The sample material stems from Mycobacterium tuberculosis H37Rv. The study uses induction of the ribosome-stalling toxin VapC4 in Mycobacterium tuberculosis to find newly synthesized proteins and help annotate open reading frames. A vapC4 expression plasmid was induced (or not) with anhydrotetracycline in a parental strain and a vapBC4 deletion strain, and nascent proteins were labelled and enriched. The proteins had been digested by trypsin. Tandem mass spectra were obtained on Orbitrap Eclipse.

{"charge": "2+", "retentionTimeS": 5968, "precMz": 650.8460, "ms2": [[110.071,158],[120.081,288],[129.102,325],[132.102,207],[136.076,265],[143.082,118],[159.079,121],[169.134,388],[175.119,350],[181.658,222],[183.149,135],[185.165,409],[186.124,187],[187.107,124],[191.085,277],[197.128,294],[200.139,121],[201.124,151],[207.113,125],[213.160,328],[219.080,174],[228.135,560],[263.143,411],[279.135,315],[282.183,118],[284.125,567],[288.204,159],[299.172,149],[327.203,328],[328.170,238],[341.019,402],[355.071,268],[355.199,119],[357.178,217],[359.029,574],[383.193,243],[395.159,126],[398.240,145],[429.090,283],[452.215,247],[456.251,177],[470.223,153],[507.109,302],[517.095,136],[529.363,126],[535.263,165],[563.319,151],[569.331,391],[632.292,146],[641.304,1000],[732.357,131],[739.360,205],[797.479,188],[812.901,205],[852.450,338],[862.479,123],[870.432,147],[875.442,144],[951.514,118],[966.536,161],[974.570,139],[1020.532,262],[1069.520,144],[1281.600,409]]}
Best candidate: VLLDQPADVSML
Posterior probability: 99%
Monoisotopic mass: 1299.6744 Da
Precursor error: +2.3 ppm
Matched intensity: 17%
Backbone bonds with an ion: 6 of 11
Protein: Hydroxylase (Rv3094c, O05773)
Protein's organism: Mycobacterium tuberculosis
Precursor neutral mass: 1299.677 Da
Order not fixed by the main ion series: V1-L2, L3-Q5, P6-D8
Labelled peaks:
- y2, 263.14
- a2, 185.17
- b5, 569.33
- b8, 852.45
- b2, 213.16
- b10-18, 1020.53
- y1, 132.10
- y7, 732.36
- b9, 951.51
Likely also present: MPVFPVPDGHDQASWLR, charge 3, m/z 651.32; its peaks: y1 175.12, y2 288.20, b3 328.17, y7 875.44, y9 1069.52, y11 1281.60